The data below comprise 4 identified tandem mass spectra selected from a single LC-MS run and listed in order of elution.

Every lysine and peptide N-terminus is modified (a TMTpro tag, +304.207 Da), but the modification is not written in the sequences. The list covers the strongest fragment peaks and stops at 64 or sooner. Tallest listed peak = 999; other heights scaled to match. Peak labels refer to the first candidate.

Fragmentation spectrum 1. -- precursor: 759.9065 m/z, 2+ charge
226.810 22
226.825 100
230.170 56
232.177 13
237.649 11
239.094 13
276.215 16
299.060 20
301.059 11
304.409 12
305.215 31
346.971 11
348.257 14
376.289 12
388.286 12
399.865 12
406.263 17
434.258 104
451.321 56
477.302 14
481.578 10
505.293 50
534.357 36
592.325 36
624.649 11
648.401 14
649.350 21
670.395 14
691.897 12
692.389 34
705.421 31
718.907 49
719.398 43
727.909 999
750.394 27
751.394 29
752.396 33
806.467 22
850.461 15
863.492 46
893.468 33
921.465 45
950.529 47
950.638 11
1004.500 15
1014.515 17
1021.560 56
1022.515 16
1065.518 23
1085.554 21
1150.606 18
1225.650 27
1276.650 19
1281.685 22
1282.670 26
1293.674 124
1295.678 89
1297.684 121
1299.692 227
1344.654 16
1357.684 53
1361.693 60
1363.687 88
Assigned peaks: y1 451.321, y7 1014.515, y8 1085.554, b1 434.258, b2 505.293, b3 592.325, b4 649.350, b5 750.394, b7 921.465, y2-CH4SO 534.357, y3-CH4SO 648.401, y4-CH4SO 705.421, y4-NH3 752.396, y5-CH4SO 806.467, y6-CH4SO 863.492, y8-CH4SO 1021.560, b8-CH4SO 1004.500, a1 406.263, a2 477.302, a7 893.468, precursor-CH4SO++ 727.909, precursor-NH3++ 751.394, intact tag 305.215
Peptide: EASGTGNM[+15.9949]K (0.90)
Elemental formula: C50[13C]14H109N13[15N]4O22S
Theoretical neutral mass: 1517.8005 Da

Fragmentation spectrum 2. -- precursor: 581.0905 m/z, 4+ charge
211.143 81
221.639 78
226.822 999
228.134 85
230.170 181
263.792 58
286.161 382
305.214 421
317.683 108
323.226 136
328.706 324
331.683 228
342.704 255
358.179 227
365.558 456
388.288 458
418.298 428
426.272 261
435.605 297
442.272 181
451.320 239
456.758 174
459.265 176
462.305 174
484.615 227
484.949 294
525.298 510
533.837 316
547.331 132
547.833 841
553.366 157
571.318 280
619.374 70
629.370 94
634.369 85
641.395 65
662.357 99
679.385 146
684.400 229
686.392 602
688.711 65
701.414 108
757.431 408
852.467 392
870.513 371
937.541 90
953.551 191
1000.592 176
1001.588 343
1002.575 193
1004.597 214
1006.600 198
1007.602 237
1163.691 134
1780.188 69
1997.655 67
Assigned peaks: y4 459.265, y6 629.370, y7 686.392, y8 757.431, y9 870.513, b2 525.298, b3 662.357, b3++ 331.683, b4++ 547.833, b4+++ 365.558, b6+++ 435.605, b7+++ 484.615, y10-CH4SO 953.551, y12-CH4SO 1163.691, internal GGI 228.134, internal PIM[+15.9949] 358.179, intact tag 305.214, b7+++ iso1 484.949
Peptide: GYHKPIM[+15.9949]LAGGIGNIR (0.99)
Elemental formula: C92[13C]14H175N25[15N]4O26S
Theoretical neutral mass: 2320.3335 Da

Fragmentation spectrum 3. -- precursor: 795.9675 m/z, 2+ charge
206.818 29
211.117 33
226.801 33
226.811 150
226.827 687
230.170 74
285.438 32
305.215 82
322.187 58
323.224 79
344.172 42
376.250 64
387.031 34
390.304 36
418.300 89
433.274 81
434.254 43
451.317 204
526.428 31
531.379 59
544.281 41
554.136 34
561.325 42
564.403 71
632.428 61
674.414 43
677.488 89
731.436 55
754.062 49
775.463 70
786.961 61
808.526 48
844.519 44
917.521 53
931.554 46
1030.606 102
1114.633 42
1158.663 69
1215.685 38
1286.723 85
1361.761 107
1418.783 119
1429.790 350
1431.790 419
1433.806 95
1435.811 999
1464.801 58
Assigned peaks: y8 917.521, y10 1158.663, b1 433.274, b2 561.325, b3 674.414, b4 731.436, b5 844.519, b6 931.554, y2-NH3 344.172, y4-NH3 544.281, precursor-H2O++ 786.961, intact tag 305.215
Peptide: QQLGISVLSWR (0.90)
Elemental formula: C66[13C]7H120N18[15N]2O19
Theoretical neutral mass: 1589.9214 Da

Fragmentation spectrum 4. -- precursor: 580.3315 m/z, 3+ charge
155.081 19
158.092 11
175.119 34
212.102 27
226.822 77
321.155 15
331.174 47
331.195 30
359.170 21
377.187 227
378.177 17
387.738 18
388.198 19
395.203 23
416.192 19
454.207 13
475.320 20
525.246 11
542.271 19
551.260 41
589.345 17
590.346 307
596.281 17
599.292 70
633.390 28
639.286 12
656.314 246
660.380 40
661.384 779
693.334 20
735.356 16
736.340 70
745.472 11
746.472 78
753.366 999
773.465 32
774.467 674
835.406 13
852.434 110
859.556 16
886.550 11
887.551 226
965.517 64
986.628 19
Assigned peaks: y1 175.119, y3 395.203, y4 542.271, y5 599.292, y6 656.314, y7 753.366, y7++ 377.187, y8 852.434, y9 965.517, b2 475.320, b3 590.346, b4 661.384, b5 774.467, b6 887.551, y1-NH3 158.092, y2-NH3 321.155, y3-NH3 378.177, y4-NH3 525.246, y6-NH3 639.286, y7-NH3 736.340, y8-NH3 835.406, a4 633.390, a5 746.472, a6 859.556, internal PG 155.081, internal PGG 212.102, internal PGGF 359.170, internal PGGFG 416.192
Peptide: GLDAILVPGGFGYR (0.99)
Elemental formula: C75[13C]7H128N18[15N]2O21
Theoretical neutral mass: 1737.9738 Da

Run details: Protein digestion was performed with trypsin. Acquisition instrument: Orbitrap Fusion Lumos.